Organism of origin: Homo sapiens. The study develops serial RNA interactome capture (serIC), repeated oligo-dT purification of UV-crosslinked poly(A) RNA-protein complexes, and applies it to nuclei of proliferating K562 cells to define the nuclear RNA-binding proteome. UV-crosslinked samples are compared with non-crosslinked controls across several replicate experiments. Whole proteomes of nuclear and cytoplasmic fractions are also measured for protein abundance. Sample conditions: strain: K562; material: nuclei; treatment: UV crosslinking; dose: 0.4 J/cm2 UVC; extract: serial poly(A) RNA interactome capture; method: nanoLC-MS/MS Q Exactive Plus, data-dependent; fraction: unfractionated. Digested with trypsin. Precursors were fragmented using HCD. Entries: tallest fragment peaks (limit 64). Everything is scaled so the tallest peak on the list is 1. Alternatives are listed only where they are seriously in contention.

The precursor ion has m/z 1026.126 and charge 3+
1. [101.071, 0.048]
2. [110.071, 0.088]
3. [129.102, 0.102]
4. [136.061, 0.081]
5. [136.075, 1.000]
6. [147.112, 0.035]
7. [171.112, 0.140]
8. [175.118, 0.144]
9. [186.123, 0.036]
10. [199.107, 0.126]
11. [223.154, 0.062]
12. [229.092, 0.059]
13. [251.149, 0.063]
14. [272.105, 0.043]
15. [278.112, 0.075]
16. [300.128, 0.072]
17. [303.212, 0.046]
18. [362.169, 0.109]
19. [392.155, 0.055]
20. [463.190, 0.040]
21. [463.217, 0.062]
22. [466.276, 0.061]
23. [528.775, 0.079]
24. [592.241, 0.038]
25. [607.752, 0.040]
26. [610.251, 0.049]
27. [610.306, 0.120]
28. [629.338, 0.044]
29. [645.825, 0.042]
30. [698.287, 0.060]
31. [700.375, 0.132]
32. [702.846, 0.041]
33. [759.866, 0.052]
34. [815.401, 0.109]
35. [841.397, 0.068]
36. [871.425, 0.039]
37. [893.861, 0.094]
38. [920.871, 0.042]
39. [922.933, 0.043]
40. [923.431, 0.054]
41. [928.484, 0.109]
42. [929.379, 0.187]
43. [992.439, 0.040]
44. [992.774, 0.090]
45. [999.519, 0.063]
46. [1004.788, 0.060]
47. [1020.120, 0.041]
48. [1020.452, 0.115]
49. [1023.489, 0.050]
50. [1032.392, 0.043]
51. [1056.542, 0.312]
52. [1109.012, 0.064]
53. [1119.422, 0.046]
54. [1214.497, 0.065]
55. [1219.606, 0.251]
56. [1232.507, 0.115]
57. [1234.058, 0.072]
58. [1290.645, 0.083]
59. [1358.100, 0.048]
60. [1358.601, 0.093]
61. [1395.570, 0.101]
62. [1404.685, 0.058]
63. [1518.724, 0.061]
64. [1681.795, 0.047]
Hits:
1. TPYTM[+15.9949]SYGDSLYYNNAYGALDAYYKR, probability 99%
Modifications: oxidation on M5 | Elemental formula: C140H194N32O45S | Source protein: RNA-binding protein 4 (RBM4, Q9BWF3) | Position in protein: 199-224 | Measured neutral mass: 3075.356 Da | Order not shown by the fragments: S6-Y7, G8-D9
Annotation: Imm-Y 136.075, a2 171.112, y1 175.118, b2 199.107, NN internal 229.092, YN internal 278.112, NNA internal 300.128, y2 303.212, b3 362.169, YNN internal 392.155, YNNA internal 463.190, b4 463.217, y3 466.276, y9++ 528.775, b5-H2O 592.241, b5 610.251, y10++ 610.306, y4 629.338, y11++ 645.825, y5 700.375, y12++ 702.846, y13++ 759.866, y6 815.401, y14++ 841.397, y15++ 922.933, y15++ isotope 923.431, y7 928.484, y25+++ 992.439, y25+++ isotope 992.774, y8 999.519, prec-CH4SO+++ 1004.788, prec-H2O+++ 1020.120, prec-NH3+++ 1020.452, b9 1032.392, y9 1056.542, y19++ 1109.012, b10 1119.422, b11-H2O 1214.497, y10 1219.606, b11 1232.507, y21++ 1234.058, y11 1290.645, y23++ 1358.100, y23++ isotope 1358.601, b12 1395.570, y12 1404.685, y13 1518.724, y14 1681.795